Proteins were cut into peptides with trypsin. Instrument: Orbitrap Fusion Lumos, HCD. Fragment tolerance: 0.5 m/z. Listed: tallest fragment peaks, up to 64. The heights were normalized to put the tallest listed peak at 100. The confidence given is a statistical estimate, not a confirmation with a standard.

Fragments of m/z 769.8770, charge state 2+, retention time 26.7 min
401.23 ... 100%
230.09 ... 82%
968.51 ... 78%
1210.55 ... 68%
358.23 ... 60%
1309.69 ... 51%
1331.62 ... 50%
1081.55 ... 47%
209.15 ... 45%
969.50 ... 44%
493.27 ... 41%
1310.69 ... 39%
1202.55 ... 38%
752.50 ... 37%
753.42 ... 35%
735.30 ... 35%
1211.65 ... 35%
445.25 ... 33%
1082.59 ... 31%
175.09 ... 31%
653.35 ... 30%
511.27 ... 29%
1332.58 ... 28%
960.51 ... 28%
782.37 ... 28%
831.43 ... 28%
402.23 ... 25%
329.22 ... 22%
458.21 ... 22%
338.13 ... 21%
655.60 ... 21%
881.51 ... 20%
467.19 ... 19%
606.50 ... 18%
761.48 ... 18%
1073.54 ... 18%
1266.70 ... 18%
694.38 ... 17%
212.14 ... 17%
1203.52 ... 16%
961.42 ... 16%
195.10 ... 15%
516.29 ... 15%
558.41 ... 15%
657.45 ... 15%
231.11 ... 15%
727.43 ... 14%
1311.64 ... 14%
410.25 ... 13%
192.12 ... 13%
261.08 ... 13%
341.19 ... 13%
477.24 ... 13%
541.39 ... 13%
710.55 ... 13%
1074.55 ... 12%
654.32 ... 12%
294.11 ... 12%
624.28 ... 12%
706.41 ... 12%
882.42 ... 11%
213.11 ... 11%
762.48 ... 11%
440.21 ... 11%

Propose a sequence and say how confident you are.
TQVEISVEHDPER (99%)

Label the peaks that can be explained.
y_1 175.09, b_2-H2O 212.14, b_2 230.09, b_3 329.22, y_3 401.23, y_3 M+1 402.23, b_4-H2O 440.21, b_4 458.21, y_4 516.29, y_9^2+ 541.39, y_5 653.35, y_5 M+1 654.32, y_11^2+ 655.60, y_12-H2O^2+ 710.55, y_6 782.37, y_7 881.51, y_7 M+1 882.42, y_8 968.51, y_8 M+1 969.50, y_9 1081.55, y_9 M+1 1082.59, y_10 1210.55, y_10 M+1 1211.65, y_11 1309.69, y_11 M+1 1310.69